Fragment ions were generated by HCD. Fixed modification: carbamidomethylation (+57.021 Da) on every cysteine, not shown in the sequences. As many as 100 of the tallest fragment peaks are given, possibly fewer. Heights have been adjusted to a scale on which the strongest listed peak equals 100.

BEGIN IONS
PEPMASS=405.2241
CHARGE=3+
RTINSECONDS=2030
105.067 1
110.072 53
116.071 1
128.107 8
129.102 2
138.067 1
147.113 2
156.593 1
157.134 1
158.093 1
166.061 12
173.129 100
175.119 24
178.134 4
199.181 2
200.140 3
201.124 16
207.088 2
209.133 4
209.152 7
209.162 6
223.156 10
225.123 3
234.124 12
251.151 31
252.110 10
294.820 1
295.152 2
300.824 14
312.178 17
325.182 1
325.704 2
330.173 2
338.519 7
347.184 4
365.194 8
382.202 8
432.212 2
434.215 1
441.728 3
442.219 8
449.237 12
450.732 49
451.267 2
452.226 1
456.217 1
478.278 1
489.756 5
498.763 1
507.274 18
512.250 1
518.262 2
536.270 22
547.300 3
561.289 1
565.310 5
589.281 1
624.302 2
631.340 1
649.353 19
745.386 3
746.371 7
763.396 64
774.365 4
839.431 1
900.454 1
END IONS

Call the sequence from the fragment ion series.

In neutral form, the 3+ precursor at m/z 405.2241 has a mass of 1212.650 Da.

y ladder, starting at 19.018 for water plus a proton, read from the C-terminus:
y1 175.119: +156.101 = R
y2 312.178: +137.059 = H
y3 449.237: +137.059 = H
y4 536.270: +87.033 = S
y5 649.353: +113.083 = L/I
y6 763.396: +114.043 = N
y7 900.454: +137.058 = H
Intact peptide (MH+) less the final y ion: 313.20 = a gap, not read here

Starting from a proton (1.007), the b series reads from the N-terminus:
b2 201.124: +200.117 = possibly L/I + S, or T + V
b4 451.267: +250.143 = possibly H + L/I
b5 565.310: +114.043 = N

The complement of y 900.454 lies 113.09 from b 201.124: L/I

Result: [200.117]LHNLSHHR, incomplete where a mass is shown. L is written for L/I.

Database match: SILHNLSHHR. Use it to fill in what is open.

200.117 Da is SI, whose residues add up to 200.116.
Whole peptide: calculated 1212.648 Da, measured 1212.650.

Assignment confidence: firm, 99%
Explained peaks:
y1 +R 175.119
y2 +H 312.178
y2++ 156.593
y3 +H 449.237
y3++ 225.123
y4 +S 536.270
y5 +L 649.353
y5++ 325.182
y6 +N 763.396
y6++ 382.202
y7 +H 900.454
y7++ 450.732
y7+++ 300.824
y8++ +L 507.274
y8+++ 338.519
b2 +SI 201.124
b4 +LH 451.267
b5 +N 565.310
y1-NH3 158.093
y2-NH3 295.152
y3-NH3 432.212
y4-H2O 518.262
y5-H2O 631.340
y6-H2O 745.386
y6-NH3 746.371
y7-H2O++ 441.728
y7-NH3++ 442.219
y8-NH3++ 498.763
b5-H2O 547.300
a2 173.129
internal-LH-CO 223.156
internal-LH 251.151
internal-HN 252.110
internal-LHN 365.194
internal-HNLS 452.226
internal-ILHN 478.278
imm. H 110.072